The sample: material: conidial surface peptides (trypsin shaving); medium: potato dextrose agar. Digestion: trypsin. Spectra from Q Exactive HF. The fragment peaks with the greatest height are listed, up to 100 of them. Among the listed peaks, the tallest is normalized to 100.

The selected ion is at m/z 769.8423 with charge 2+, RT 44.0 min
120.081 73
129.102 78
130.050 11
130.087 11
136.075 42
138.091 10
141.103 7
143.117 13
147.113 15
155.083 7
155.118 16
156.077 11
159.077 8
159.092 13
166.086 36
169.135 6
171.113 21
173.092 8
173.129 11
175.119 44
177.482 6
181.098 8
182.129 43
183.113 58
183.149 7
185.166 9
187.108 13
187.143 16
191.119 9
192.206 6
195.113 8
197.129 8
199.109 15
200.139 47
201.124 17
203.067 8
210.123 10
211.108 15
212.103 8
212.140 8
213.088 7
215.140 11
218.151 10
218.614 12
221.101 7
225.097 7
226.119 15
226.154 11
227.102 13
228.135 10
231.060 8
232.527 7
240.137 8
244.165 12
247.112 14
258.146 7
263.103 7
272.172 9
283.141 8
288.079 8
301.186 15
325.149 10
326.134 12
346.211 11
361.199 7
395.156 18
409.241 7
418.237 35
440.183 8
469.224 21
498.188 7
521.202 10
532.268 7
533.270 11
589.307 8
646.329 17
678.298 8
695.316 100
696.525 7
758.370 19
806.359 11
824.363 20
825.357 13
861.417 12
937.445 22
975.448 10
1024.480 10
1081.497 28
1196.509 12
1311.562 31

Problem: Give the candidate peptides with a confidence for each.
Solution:
- QVDDGSLEPEYMR (confident, 99%)

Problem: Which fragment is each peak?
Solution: 175.119 y1 | 469.224 y3 | 695.316 y5 | 824.363 y6 | 937.445 y7 | 1024.480 y8 | 1081.497 y9 | 1311.562 y11 | 228.135 b2 | 678.298 y5-NH3 | 806.359 y6-H2O | 210.123 b2-H2O | 211.108 b2-NH3 | 325.149 b3-H2O | 326.134 b3-NH3 | 440.183 b4-H2O | 498.188 b5-NH3 | 200.139 a2 | 240.137 internal GSL-H2O | 258.146 internal GSL | 136.075 imm Y